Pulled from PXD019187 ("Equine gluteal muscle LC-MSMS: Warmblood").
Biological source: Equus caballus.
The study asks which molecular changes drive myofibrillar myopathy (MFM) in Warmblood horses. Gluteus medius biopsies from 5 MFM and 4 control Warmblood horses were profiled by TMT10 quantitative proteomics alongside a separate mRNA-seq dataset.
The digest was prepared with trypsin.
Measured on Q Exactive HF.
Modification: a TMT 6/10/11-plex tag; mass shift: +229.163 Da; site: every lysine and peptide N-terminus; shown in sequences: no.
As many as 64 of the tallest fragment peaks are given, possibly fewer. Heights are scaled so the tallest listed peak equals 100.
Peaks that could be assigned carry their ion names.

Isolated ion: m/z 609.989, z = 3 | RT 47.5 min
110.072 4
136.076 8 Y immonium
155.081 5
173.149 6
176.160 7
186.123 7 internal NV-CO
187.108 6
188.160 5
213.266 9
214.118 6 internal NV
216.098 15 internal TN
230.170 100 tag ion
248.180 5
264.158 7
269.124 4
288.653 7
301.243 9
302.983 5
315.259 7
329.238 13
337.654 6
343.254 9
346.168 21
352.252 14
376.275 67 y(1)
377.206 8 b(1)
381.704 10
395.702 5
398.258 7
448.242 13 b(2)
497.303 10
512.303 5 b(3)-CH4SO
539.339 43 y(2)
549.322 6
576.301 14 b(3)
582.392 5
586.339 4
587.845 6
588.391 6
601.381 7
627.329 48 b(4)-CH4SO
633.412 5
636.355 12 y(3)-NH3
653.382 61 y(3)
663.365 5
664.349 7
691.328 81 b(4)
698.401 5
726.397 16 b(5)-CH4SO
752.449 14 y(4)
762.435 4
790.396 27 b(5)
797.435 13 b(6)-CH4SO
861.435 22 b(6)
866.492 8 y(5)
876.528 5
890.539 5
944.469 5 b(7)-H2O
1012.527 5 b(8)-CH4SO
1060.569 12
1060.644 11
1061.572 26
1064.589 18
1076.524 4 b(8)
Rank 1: M(ox)AQDVATNVNYK - 99%
Modifications: oxidation on M1
Calculated mass: 1826.9602 Da
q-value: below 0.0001
Taxon: Equus caballus